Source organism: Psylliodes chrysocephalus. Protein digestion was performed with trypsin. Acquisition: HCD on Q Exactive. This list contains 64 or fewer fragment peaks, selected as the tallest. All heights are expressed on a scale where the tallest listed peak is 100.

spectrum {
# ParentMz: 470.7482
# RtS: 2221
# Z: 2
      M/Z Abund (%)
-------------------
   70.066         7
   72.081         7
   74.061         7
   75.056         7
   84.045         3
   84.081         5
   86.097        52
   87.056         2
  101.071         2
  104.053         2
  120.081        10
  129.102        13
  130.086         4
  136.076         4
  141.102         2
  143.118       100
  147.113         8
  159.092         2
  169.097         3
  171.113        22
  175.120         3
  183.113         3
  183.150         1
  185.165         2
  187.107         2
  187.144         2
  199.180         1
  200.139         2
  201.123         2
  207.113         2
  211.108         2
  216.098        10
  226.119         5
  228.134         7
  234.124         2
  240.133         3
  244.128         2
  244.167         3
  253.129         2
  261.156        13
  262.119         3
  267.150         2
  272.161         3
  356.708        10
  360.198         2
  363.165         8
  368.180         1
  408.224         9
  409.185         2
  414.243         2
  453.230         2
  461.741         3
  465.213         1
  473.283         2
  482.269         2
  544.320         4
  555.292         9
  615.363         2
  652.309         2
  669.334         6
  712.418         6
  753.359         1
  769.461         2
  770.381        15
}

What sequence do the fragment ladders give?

The precursor's neutral mass is 939.482 Da, given m/z 470.7482 and charge 2+.

For the y series, read from the C-terminus and start from water plus a proton (19.018):
y1 147.113: +128.095 = K
y2 261.156: +114.043 = N
y3 408.224: +147.068 = F
y4 555.292: +147.068 = F
y5 669.334: +114.042 = N
y6 770.381: +101.047 = T
MH+ - last y ion: 170.11 = a gap that fits A + V, or G + L/I (order open)

Beginning at a proton (1.007), read the b ions from the N-terminus:
b2 171.113: +170.106 = a gap that fits A + V, or G + L/I (order open)
b3 272.161: +101.048 = T

So far the sequence reads <gap 170.106>TNFFNK, with masses in place of the unread parts.

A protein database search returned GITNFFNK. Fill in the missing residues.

GI accounts for the 170.106 gap (calc. 170.106).
The whole peptide comes to 939.481 Da, against 939.482 measured.

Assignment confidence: 0.99
Explained peaks:
ion	m/z
imm. T	74.061
imm. K-NH3	84.081
imm. L/I	86.097
imm. N	87.056
imm. F	120.081
y1-H2O+	129.102
y1-NH3+	130.086
a2+	143.118
y1+	147.113
b2+	171.113
TN internal	216.098
NF-CO internal	234.124
y2-NH3+	244.128
a3+	244.167
y2+	261.156
NF internal	262.119
b3+	272.161
TNF internal	363.165
y3+	408.224
NFF internal	409.185
precursor-H2O++	461.741
y4+	555.292
y5-NH3+	652.309
y5+	669.334
y6-NH3+	753.359
y6+	770.381